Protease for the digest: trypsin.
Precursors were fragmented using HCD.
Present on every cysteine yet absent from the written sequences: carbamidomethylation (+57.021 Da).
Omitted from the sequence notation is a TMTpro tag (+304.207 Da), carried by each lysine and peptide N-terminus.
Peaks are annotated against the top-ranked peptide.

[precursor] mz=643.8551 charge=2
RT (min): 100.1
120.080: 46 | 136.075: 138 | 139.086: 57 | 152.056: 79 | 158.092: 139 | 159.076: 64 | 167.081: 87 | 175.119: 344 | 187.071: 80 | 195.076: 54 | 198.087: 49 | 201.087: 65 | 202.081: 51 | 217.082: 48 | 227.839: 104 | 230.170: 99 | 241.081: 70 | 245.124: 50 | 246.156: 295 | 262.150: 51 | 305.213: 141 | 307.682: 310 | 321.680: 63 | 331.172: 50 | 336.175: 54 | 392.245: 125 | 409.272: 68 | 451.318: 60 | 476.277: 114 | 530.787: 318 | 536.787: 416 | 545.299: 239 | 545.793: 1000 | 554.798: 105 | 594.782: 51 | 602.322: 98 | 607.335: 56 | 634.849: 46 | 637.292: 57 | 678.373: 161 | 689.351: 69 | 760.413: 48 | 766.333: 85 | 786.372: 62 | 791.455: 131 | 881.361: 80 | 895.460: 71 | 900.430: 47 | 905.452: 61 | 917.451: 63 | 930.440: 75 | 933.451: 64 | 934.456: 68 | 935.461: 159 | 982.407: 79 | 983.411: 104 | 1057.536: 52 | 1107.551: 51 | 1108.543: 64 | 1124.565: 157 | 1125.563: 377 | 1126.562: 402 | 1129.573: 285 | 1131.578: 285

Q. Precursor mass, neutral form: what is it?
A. In daltons, 1285.696, from (m/z − 1.00728) × 2.

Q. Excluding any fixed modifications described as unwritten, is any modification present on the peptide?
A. None.

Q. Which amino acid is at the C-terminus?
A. Arginine, R.

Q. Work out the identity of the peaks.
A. 175.119 y1 +R | 262.150 y2 +S | 895.460 y9 | 392.245 b1 +S | 607.335 b4 +AGS | 678.373 b5 +A | 791.455 b6 +L | 158.092 y1-NH3 | 245.124 y2-NH3 | 634.849 p-H2O²⁺ | 136.075 immonium Y | 305.213 cleaved tag

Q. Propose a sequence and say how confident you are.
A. SAGSALYASR
P(correct): 99%
Other possibilities: -